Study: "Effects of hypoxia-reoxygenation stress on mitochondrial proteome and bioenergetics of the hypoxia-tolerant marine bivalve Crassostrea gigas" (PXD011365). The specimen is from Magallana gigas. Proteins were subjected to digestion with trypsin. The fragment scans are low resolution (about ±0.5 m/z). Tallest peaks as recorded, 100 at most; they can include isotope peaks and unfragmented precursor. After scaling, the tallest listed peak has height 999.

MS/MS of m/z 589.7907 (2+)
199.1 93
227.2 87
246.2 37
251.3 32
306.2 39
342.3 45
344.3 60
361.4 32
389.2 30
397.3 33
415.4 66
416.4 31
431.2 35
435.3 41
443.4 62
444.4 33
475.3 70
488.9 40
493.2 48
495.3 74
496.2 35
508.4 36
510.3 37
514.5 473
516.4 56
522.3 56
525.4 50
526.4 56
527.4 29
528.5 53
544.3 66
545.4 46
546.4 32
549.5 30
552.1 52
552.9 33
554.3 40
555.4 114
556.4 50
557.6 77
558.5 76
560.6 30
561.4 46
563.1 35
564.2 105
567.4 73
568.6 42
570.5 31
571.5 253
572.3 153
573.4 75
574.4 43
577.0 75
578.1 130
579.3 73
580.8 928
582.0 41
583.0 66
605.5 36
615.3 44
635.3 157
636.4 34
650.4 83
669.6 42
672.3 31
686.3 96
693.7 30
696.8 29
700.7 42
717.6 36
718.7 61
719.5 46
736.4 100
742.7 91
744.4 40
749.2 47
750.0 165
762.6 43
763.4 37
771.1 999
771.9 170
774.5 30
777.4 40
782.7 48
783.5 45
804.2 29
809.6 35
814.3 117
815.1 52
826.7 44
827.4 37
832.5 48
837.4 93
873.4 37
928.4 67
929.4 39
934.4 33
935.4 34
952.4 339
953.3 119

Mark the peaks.
| m/z | ion |
|---|---|
| 199.1 | a2 |
| 227.2 | b2 |
| 306.2 | y2 |
| 435.3 | y3 |
| 526.4 | b5-H2O |
| 544.3 | b5 |
| 564.2 | y4 |
| 580.8 | prec-H2O++ |
| 615.3 | b6 |
| 635.3 | y5 |
| 636.4 | y5 M+1 |
| 736.4 | y6 |
| 744.4 | b7 |
| 837.4 | y7 |
| 873.4 | b8 |
| 934.4 | y8-H2O |
| 935.4 | y8-NH3 |
| 952.4 | y8 |
| 953.3 | y8 M+1 |

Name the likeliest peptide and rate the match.
LLDTTAEEMR (confidence 99%)

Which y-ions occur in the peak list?
y2, y3, y4, y5, y6, y7 and y8.